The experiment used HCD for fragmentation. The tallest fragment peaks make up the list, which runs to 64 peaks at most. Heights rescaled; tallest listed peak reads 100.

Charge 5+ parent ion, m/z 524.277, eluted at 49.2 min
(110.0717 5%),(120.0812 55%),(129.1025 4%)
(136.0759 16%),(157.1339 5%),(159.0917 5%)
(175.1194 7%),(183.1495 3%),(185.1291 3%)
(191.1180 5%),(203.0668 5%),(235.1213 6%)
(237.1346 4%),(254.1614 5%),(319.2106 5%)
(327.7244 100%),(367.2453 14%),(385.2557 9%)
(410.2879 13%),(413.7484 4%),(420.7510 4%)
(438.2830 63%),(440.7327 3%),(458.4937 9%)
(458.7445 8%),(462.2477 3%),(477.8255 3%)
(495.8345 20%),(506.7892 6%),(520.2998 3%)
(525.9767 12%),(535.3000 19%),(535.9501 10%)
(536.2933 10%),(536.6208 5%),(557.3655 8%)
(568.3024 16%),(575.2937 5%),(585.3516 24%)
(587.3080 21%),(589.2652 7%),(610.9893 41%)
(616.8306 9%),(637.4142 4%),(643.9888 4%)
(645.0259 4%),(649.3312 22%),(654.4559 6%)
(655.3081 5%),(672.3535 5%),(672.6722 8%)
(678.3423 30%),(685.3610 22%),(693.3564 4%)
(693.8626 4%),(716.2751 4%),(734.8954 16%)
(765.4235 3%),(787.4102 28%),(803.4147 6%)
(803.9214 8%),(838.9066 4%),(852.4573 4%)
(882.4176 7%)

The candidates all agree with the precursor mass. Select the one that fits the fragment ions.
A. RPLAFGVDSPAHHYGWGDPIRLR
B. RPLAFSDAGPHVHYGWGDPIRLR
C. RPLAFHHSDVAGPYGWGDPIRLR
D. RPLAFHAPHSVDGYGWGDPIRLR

RPLAFSDAGPHVHYGWGDPIRLR, choice B. How many b and y ions does each candidate match? 15 for A, 22 for B, 15 for C and 14 for D.

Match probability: 99%
Ions assigned: y1 175.1194, y5^2+ 327.7244, y7^2+ 413.7484, y8^2+ 506.7892, y9^2+ 535.3000, y10^2+ 616.8306, y11^2+ 685.3610, y12^2+ 734.8954, y13^3+ 535.9501, y14^3+ 568.3024, y15^3+ 587.3080, y16^3+ 610.9893, y17^3+ 649.3312, y18^3+ 678.3423, b2 254.1614, b3 367.2453, b4 438.2830, b5 585.3516, b7 787.4102, b11^2+ 575.2937, b13^2+ 693.3564, b18^3+ 655.3081, y5-NH3 637.4142, y5-NH3^2+ 319.2106, b2-NH3 237.1346, a4 410.2879, LA-CO internal 157.1339, LA internal 185.1291, SD internal 203.0668, PH internal 235.1213, immonium H 110.0717, immonium F 120.0812, immonium Y 136.0759, immonium W 159.0917, b13^2+ M+1 693.8626